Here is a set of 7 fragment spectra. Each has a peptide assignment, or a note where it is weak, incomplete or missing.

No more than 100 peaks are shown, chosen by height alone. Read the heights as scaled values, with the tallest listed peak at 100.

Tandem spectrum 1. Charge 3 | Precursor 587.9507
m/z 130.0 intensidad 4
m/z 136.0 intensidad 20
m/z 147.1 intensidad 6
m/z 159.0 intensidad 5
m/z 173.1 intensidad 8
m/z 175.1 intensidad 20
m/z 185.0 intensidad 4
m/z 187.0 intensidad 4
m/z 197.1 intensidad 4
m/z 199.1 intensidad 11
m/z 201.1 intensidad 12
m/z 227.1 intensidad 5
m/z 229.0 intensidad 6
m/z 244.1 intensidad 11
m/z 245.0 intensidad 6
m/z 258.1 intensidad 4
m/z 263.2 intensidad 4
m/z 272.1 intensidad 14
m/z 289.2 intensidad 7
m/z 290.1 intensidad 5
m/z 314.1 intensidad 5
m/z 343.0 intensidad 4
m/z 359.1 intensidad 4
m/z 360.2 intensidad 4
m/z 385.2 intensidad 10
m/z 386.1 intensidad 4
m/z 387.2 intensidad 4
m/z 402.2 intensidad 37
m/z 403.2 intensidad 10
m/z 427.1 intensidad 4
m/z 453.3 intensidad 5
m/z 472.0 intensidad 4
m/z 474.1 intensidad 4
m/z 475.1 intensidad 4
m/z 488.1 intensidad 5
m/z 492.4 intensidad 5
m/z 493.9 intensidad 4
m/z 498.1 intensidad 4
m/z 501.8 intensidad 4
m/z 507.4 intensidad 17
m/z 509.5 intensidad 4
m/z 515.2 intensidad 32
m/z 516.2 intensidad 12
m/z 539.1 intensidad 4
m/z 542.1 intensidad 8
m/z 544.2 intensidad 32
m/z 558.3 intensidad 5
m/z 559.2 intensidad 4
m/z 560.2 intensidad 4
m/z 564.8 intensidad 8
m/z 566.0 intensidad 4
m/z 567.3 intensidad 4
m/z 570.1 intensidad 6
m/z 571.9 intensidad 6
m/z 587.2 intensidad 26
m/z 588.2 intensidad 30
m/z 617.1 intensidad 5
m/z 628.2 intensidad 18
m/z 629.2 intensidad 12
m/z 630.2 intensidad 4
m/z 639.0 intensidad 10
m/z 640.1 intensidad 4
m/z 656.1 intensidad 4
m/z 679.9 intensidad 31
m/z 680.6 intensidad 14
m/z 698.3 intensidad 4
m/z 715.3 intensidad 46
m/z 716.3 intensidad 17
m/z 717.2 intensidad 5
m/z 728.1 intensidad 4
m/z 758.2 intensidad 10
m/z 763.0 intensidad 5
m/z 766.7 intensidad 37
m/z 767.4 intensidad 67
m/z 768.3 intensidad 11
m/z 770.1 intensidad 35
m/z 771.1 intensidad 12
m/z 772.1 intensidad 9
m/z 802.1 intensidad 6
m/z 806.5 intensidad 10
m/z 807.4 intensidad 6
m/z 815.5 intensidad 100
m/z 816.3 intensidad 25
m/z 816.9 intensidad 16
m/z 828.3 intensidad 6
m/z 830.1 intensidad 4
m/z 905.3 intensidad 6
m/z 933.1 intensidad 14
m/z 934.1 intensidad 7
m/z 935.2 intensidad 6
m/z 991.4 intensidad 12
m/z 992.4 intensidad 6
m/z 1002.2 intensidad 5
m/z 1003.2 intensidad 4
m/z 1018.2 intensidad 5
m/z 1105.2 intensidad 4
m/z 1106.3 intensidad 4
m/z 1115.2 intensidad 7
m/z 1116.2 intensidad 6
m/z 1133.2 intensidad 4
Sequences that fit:
1. SLSDRSSLY(+79.97)AALKDR | 55%
2. SLSDRSS(+79.97)LYAALKDR | 20%
Ions assigned for the leading candidate:
* 175.1 = y(1)
* 515.2 = y(8)^2
* 402.2 = y(10)^3
* 201.1 = b(2)
* 272.1 = y(2)-H2O
* 385.2 = b(4)-H2O
* 628.2 = b(6)-H2O
* 715.3 = b(7)-H2O
* 173.1 = a(2)
* 716.3 = b(7)-H2O iso1

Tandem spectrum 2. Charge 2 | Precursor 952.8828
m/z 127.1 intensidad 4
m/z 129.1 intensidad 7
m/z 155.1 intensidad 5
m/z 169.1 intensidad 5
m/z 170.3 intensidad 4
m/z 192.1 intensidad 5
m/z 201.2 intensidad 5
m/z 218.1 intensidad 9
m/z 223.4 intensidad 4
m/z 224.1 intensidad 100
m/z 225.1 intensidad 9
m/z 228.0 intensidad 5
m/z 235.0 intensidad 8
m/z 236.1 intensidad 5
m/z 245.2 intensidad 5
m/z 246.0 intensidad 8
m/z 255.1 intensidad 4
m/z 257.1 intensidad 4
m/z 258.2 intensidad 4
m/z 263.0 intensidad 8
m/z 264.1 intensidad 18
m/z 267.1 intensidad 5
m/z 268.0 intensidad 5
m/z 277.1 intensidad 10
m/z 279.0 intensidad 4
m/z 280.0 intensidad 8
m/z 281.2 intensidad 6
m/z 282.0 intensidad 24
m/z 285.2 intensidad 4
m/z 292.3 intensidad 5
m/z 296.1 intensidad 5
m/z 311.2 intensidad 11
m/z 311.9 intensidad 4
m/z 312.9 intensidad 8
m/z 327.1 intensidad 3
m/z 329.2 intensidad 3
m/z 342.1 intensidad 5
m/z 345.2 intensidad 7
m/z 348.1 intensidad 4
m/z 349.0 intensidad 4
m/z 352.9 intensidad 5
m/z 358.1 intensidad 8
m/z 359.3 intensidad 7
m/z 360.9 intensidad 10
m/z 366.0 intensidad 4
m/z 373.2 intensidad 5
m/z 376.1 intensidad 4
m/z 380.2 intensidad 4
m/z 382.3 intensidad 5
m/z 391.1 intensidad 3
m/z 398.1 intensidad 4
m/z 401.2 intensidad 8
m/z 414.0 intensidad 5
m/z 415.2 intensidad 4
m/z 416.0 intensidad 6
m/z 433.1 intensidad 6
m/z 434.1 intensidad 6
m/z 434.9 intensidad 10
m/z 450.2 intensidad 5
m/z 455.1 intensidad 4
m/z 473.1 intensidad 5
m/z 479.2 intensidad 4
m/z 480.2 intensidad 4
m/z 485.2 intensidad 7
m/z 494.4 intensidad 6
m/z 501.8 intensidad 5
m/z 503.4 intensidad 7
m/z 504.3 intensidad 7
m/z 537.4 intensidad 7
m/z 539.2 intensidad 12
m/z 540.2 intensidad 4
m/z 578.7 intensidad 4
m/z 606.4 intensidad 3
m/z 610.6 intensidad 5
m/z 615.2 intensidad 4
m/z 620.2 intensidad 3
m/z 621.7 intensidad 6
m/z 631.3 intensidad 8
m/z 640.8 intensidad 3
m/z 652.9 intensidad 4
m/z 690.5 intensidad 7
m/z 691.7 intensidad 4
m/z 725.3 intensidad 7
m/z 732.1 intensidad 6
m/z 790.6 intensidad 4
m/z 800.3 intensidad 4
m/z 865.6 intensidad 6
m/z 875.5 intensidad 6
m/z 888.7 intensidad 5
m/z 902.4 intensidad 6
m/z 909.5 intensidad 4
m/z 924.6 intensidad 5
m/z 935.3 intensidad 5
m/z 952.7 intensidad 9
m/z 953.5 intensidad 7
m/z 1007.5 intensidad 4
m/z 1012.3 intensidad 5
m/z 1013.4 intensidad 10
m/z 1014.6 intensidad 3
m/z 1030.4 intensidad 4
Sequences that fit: unassigned

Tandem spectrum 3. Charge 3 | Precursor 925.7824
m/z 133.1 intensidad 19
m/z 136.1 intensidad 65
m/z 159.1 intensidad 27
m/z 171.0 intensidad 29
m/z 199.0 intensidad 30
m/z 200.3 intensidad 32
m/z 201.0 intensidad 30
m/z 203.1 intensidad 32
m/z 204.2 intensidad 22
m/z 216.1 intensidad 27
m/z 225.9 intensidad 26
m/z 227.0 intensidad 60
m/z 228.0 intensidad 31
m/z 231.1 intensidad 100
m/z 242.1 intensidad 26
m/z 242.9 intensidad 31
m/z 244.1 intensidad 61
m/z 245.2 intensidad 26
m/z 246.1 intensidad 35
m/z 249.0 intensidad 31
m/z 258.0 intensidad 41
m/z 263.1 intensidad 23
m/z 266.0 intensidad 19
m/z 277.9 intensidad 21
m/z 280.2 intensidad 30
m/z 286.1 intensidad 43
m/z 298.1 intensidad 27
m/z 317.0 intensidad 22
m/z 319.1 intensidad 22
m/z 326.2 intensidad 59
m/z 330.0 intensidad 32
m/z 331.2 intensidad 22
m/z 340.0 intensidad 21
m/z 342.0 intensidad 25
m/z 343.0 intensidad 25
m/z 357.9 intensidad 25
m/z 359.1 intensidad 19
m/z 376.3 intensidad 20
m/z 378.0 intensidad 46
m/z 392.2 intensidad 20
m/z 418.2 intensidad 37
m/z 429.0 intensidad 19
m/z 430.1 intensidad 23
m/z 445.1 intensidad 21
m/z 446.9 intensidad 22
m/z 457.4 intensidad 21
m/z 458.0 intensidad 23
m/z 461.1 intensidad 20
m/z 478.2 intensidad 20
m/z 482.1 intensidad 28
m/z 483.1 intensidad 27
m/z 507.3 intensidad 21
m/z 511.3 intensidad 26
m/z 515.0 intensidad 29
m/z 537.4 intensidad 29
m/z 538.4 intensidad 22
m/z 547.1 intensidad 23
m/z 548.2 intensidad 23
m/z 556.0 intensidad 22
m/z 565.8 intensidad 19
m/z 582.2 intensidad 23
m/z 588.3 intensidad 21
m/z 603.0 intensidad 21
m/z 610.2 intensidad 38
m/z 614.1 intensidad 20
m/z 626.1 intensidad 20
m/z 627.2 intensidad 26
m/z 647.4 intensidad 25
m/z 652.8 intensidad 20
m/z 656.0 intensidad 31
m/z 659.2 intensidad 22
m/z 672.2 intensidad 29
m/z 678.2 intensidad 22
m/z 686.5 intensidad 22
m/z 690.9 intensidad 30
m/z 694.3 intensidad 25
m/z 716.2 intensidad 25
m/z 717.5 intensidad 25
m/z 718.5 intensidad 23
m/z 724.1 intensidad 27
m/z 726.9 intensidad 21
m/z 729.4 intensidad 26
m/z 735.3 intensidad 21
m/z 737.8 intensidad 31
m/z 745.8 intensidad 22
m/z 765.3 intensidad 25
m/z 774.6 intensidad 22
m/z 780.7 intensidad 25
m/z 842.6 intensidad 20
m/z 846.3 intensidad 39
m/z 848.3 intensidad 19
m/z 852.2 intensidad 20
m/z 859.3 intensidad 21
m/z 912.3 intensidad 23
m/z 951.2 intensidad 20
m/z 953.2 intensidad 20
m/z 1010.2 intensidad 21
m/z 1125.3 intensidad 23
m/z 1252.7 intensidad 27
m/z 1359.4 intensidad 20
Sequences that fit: no peptide assigned

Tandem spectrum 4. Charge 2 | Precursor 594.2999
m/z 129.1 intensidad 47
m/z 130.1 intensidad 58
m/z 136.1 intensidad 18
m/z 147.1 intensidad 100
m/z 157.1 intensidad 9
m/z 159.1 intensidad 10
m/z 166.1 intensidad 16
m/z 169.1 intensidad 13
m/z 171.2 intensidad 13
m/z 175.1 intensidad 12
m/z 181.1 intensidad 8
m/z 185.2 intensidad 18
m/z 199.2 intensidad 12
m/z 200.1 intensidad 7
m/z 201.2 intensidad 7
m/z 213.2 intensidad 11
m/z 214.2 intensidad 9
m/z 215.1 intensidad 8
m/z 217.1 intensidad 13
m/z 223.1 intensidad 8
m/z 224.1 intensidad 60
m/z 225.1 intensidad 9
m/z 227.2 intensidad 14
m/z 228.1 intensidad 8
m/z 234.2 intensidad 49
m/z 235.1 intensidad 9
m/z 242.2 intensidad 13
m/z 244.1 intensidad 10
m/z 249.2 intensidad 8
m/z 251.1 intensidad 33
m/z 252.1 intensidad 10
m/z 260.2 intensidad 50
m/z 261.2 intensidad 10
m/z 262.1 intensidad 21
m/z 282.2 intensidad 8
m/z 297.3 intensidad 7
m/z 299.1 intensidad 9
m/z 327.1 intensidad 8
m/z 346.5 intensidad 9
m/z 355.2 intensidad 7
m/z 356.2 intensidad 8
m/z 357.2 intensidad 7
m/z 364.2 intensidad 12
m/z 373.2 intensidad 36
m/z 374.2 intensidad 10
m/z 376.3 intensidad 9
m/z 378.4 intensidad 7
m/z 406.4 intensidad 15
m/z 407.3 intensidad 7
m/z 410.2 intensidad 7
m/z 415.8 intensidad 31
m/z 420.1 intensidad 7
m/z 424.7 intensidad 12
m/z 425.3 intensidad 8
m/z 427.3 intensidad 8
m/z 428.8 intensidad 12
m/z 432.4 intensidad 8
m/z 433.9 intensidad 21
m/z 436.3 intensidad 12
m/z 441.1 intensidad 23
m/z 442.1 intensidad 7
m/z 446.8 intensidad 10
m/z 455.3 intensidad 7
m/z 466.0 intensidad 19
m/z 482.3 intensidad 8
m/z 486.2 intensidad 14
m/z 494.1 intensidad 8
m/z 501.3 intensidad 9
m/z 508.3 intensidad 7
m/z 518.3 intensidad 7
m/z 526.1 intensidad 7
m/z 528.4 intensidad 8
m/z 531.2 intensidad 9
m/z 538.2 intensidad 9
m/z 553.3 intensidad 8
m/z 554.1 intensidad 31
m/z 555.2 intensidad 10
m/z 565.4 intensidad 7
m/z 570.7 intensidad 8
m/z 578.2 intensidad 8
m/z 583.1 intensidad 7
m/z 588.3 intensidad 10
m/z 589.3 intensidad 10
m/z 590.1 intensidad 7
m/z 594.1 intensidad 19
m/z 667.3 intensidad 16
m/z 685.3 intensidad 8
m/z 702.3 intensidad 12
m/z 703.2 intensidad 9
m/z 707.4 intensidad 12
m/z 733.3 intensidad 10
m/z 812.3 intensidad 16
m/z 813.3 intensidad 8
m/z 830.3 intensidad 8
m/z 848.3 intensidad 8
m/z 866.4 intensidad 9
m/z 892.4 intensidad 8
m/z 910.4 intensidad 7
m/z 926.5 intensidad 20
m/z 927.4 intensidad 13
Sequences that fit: none found

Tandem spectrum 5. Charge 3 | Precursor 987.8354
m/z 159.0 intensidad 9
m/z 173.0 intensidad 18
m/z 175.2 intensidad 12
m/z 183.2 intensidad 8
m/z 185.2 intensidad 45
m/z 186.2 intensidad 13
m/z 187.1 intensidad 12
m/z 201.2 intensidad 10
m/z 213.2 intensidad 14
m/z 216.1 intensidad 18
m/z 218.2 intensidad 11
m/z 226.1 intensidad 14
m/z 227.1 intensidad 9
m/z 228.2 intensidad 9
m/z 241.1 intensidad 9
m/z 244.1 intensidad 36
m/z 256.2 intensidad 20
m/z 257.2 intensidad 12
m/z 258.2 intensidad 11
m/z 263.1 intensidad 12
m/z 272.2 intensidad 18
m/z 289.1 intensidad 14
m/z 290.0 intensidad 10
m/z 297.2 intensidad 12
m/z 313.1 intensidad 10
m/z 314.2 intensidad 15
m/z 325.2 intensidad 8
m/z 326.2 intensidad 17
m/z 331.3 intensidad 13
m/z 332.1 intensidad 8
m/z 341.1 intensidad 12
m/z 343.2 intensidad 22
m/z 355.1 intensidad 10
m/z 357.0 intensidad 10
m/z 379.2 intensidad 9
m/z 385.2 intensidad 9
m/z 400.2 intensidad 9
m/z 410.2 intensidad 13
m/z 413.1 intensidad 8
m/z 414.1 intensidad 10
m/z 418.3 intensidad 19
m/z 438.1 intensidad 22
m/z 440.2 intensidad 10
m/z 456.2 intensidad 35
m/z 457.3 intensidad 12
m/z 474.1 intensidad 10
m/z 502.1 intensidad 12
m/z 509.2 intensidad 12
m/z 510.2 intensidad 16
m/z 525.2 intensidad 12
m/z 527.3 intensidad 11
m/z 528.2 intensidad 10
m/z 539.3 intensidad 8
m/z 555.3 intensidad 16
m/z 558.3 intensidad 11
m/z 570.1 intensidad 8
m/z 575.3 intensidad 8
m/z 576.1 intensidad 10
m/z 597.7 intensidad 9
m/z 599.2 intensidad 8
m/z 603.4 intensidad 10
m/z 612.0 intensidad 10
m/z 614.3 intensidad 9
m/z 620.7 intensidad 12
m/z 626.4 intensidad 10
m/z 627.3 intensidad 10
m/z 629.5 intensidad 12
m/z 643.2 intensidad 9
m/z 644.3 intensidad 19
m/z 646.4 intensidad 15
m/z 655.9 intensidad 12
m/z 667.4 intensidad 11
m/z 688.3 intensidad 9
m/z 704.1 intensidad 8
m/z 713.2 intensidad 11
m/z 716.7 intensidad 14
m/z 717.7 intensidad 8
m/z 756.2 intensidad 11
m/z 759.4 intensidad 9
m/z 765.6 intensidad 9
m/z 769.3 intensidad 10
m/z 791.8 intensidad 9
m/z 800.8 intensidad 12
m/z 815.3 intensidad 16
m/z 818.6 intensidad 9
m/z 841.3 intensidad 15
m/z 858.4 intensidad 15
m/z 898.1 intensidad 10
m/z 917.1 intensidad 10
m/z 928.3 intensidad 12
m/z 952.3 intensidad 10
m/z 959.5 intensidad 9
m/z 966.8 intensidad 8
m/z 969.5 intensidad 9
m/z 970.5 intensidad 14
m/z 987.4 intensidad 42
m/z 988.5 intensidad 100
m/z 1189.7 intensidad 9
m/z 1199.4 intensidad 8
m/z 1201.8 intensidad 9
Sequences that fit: no peptide assigned

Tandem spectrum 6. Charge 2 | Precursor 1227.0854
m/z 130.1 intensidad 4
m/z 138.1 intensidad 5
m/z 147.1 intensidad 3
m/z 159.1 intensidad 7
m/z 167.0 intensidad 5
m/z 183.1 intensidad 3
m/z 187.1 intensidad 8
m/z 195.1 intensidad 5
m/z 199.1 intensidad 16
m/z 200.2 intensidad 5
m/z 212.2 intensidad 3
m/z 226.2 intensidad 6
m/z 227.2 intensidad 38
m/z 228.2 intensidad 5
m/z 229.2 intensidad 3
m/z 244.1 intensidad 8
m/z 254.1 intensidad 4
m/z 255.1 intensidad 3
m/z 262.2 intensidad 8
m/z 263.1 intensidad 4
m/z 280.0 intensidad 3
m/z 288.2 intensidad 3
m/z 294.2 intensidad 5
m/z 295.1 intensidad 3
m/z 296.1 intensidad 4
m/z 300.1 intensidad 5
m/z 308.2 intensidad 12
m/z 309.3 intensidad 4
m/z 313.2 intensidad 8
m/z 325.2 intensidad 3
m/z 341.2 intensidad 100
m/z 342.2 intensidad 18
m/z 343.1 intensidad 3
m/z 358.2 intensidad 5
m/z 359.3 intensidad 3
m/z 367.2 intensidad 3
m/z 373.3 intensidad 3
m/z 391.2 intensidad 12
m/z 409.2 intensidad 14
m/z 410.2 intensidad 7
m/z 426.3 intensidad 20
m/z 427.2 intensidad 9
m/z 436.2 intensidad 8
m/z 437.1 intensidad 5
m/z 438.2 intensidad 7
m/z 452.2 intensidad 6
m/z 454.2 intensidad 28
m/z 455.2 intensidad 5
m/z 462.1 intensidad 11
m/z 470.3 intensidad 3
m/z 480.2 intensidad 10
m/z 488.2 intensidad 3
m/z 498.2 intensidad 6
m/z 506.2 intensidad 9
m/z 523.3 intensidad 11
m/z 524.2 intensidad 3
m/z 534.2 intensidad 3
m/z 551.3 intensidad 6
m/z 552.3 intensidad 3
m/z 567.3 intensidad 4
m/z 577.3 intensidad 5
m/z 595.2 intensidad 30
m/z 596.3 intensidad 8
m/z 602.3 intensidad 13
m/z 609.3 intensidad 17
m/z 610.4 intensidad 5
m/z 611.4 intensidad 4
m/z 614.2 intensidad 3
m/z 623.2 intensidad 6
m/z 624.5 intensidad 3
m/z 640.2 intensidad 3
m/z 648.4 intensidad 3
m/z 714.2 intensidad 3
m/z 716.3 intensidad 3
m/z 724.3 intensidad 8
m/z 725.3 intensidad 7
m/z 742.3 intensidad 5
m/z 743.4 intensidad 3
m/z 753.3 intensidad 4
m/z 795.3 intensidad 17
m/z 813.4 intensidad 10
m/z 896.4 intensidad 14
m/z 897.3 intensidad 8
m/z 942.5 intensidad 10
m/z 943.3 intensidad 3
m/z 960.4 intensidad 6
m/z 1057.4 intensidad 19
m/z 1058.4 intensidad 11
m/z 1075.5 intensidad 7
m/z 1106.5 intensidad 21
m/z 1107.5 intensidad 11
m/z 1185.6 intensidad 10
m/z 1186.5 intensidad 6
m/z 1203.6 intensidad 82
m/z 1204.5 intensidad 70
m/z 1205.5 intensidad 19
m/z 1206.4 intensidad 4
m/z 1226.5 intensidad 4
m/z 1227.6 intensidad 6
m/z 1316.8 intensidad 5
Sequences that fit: unassigned

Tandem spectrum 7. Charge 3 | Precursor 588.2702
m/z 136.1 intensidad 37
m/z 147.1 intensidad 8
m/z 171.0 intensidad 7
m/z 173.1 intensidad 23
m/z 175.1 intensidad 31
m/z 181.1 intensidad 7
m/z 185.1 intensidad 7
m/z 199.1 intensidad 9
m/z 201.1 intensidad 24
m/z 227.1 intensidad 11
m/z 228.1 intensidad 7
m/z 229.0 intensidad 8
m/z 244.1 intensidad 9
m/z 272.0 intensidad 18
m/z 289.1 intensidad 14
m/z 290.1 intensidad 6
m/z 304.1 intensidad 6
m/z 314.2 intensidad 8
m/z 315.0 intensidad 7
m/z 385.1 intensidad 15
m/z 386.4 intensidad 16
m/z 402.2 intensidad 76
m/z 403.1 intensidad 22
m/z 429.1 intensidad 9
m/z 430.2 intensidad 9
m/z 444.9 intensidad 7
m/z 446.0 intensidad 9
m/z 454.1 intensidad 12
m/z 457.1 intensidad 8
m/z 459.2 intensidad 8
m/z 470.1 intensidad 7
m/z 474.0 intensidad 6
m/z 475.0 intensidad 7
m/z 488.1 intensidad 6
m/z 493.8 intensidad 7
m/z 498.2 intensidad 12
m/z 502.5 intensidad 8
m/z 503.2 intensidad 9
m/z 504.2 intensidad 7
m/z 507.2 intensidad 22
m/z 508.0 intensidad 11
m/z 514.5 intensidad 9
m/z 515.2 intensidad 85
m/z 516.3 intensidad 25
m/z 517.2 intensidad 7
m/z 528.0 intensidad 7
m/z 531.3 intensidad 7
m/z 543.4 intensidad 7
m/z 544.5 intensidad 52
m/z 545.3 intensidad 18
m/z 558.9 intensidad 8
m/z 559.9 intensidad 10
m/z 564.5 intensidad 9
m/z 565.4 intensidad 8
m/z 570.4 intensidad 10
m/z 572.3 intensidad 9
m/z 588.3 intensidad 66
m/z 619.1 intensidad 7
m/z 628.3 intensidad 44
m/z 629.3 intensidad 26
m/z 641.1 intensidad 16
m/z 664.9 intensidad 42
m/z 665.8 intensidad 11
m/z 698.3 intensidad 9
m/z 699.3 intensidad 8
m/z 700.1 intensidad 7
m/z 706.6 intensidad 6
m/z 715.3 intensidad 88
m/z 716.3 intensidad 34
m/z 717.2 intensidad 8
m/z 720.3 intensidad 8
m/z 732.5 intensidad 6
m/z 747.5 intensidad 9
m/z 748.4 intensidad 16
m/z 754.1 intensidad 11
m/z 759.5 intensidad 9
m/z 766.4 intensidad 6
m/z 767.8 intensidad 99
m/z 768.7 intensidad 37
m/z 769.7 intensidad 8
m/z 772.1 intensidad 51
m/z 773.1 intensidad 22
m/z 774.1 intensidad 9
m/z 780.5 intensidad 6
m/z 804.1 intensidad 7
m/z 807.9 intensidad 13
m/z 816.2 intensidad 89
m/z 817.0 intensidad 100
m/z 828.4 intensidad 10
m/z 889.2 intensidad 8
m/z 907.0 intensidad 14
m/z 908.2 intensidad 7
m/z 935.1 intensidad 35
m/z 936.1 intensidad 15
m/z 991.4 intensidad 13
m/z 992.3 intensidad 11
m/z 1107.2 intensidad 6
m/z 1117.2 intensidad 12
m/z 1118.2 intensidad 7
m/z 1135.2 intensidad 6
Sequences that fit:
1. KSVSLLSLST(+79.97)PNS(+79.97)NR | 75%
2. KSVSLLSLS(+79.97)T(+79.97)PNSNR | 15%
Protein: Protein ECT2 (Ect2, Q07139)
Protein positions: 364-378
Taxon: Mus musculus
Ions assigned for the leading candidate:
* 175.1 = y(1)
* 289.1 = y(2)
* 935.1 = y(7)
* 1135.2 = y(9)
* 402.2 = b(4)
* 515.2 = b(5)
* 628.3 = b(6)
* 715.3 = b(7)
* 828.4 = b(8)
* 272.0 = y(2)-NH3
* 199.1 = b(2)-NH3
* 385.1 = b(4)-NH3
* 498.2 = b(5)-NH3
* 403.1 = b(4) iso1
* 516.3 = b(5) iso1
* 716.3 = b(7) iso1
* 936.1 = y(7) iso1

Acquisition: The biological source of the sample is Mus musculus. Note that the instrument was Orbitrap Fusion Lumos. MS2 resolution: low (0.5 m/z tolerance).